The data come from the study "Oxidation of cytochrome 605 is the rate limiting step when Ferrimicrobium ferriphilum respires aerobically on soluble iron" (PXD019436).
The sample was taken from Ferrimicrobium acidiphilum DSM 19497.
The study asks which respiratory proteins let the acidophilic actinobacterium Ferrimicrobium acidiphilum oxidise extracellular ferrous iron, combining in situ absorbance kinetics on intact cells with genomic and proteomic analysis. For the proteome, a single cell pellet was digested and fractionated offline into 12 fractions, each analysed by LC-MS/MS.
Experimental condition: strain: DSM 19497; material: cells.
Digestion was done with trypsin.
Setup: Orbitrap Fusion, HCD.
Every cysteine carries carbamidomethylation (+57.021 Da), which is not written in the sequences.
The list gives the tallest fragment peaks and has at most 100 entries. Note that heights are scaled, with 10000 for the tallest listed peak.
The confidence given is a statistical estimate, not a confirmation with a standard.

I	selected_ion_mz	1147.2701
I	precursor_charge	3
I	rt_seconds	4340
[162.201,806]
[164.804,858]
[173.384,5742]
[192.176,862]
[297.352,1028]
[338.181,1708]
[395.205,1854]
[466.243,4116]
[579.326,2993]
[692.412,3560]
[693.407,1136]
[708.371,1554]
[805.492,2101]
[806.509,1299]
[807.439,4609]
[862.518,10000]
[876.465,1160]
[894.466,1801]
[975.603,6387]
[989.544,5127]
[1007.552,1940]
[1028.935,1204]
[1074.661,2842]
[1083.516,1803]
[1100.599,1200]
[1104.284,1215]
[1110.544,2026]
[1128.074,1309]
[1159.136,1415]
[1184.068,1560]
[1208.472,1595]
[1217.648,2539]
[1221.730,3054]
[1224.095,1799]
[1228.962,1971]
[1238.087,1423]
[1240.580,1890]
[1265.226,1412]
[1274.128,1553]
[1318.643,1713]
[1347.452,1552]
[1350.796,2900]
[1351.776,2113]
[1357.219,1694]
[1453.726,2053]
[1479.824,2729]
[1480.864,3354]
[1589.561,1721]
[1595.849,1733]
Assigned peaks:
- 338.181: y2
- 395.205: y3
- 466.243: y4
- 579.326: y5
- 692.412: y6
- 708.371: b7
- 805.492: y7
- 807.439: b8
- 862.518: y8
- 876.465: b9-18
- 894.466: b9
- 975.603: y9
- 989.544: b10-18
- 1007.552: b10
- 1074.661: y10
- 1221.730: y11
- 1224.095: b22-18^2
- 1350.796: y12
- 1479.824: y13
Likeliest peptide: AHLSEVAVSLPELDEEQLEEFVIGLLLAGYR
Probability: 0.99
Mods: none | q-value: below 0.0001 | Organism: Ferrimicrobium acidiphilum | Measured neutral mass: 3438.788 Da | Residues whose order the peaks leave open: A1-A7, P11-L18, Y30-R31